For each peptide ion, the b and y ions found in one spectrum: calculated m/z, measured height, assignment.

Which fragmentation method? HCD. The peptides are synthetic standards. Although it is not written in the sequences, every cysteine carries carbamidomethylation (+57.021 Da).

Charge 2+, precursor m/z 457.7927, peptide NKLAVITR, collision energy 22
175.119=20 = y1
243.145=320 = b2
276.167=20 = y2
356.229=300 = b3
389.251=80 = y3
400.771=120 = y7++
427.266=90 = b4
488.319=170 = y4
526.335=40 = b5
559.356=760 = y5
639.419=20 = b6
672.440=1000 = y6

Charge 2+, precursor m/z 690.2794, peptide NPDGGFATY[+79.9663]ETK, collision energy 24
147.113=110 = y1
212.103=140 = b2
248.160=50 = y2
327.130=50 = b3
377.203=30 = y3
384.151=30 = b4
441.173=40 = b5
584.732=50 = y10++
588.241=40 = b6
620.233=40 = y4
633.258=1000 = y11++
721.280=220 = y5
792.318=290 = y6
939.386=160 = y7
996.407=130 = y8
1053.429=410 = y9
1168.456=140 = y10

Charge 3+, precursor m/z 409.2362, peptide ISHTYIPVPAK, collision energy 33
147.113=220 = y1
158.105=20 = y3++
201.123=30 = b2
218.150=190 = y2
256.166=70 = y5++
315.203=1000 = y3
338.182=80 = b3
414.271=60 = y4
439.230=120 = b4
511.324=190 = y5
602.293=170 = b5
715.377=80 = b6
812.430=10 = b7

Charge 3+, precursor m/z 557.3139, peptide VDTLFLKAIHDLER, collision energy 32
175.119=160 = y1
215.103=460 = b2
304.162=30 = y2
316.150=290 = b3
335.169=230 = y5++
391.711=40 = y6++
417.246=260 = y3
427.230=100 = y7++
429.234=30 = b4
491.277=520 = y8++
532.273=360 = y4
547.819=460 = y9++
576.303=10 = b5
621.354=1000 = y10++
627.348=10 = b11++
669.331=560 = y5
677.896=360 = y11++
689.387=10 = b6
728.420=550 = y12++
782.416=360 = y6
785.933=690 = y13++
853.453=740 = y7
888.519=50 = b8
981.548=380 = y8
1001.603=20 = b9
1094.632=150 = y9
1241.700=80 = y10

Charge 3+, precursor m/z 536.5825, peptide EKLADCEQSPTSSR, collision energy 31
175.119=40 = y1
258.145=30 = b2
262.151=30 = y2
274.145=360 = y5++
317.661=50 = y6++
349.183=110 = y3
371.229=40 = b3
423.687=20 = b7++
442.266=40 = b4
450.231=210 = y4
487.716=20 = b8++
531.232=40 = b9++
547.283=1000 = y5
557.293=60 = b5
634.315=450 = y6
717.324=40 = b6
762.374=120 = y7
846.366=80 = b7
891.417=20 = y8
974.425=40 = b8
1061.457=20 = b9

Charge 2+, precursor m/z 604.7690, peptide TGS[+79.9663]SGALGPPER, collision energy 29
159.076=60 = b2
175.119=60 = y1
304.162=10 = y2
326.075=40 = b3
401.214=40 = y3
498.267=420 = y4
525.734=10 = y10++
555.289=1000 = y5
668.373=420 = y6
739.410=170 = y7
796.431=220 = y8
883.463=110 = y9
1050.462=20 = y10

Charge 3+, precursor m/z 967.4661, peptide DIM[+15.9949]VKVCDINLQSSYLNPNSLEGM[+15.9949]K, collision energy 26
147.113=77 = y1
229.118=77 = b2
351.170=205 = y3
376.154=179 = b3
480.212=128 = y4
593.296=103 = y5
602.789=154 = b10++
659.331=256 = b11++
702.385=128 = b6
723.360=103 = b12++
766.876=77 = b13++
792.372=179 = y14++
794.371=77 = y7
862.416=128 = b7
891.424=1000 = y8
977.443=179 = b8
1005.467=641 = y9
1090.527=282 = b9
1118.551=359 = y10
1204.570=205 = b10
1281.614=205 = y11
1317.654=179 = b11
1368.646=179 = y12
1445.713=103 = b12
1455.678=205 = y13
1532.745=51 = b13
1583.737=103 = y14

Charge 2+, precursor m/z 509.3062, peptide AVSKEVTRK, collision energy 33
147.113=130 = y1
171.113=370 = b2
258.145=70 = b3
303.214=20 = y2
380.737=170 = y6++
386.240=40 = b4
404.262=120 = y3
424.253=750 = y7++
436.253=90 = b8++
473.788=150 = y8++
503.330=370 = y4
515.282=60 = b5
632.373=910 = y5
760.468=260 = y6
847.500=1000 = y7